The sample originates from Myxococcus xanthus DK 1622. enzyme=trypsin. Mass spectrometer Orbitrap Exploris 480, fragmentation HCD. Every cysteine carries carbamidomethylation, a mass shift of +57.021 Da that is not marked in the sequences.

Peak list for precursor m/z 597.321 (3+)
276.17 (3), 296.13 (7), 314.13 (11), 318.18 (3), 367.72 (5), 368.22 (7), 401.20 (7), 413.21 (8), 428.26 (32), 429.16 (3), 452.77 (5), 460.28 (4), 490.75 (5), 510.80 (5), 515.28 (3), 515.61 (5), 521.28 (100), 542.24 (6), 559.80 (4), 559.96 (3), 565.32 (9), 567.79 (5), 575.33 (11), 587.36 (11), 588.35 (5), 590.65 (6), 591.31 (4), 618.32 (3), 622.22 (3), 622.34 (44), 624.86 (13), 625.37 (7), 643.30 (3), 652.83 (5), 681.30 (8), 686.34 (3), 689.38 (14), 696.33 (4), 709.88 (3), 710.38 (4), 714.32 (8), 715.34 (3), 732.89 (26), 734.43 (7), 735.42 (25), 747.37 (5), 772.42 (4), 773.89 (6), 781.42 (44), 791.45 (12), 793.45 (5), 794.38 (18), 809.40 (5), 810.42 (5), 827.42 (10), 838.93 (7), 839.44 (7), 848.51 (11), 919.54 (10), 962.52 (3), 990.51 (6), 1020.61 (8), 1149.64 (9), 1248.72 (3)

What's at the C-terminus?
R = arginine.

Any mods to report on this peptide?
No, there is none to report.

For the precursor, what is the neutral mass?
1788.941 Da [(m/z − 1.00728) × 3].

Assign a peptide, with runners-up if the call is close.
IDPSEVETALLGHPGVR [99%]

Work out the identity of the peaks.
428.26 [y4], 565.32 [y5], 622.34 [y6], 735.42 [y7], 368.22 [y7(2+)], 848.51 [y8], 919.54 [y9], 460.28 [y9(2+)], 1020.61 [y10], 510.80 [y10(2+)], 1149.64 [y11], 575.33 [y11(2+)], 1248.72 [y12], 624.86 [y12(2+)], 689.38 [y13(2+)], 732.89 [y14(2+)], 781.42 [y15(2+)], 521.28 [y15(3+)], 838.93 [y16(2+)], 413.21 [b4], 542.24 [b5], 772.42 [y15-H2O(2+)], 591.31 [precursor-H2O(3+)], 296.13 [int PSE-H2O], 314.13 [int PSE], 401.20 [int VETA], 429.16 [int DPSE]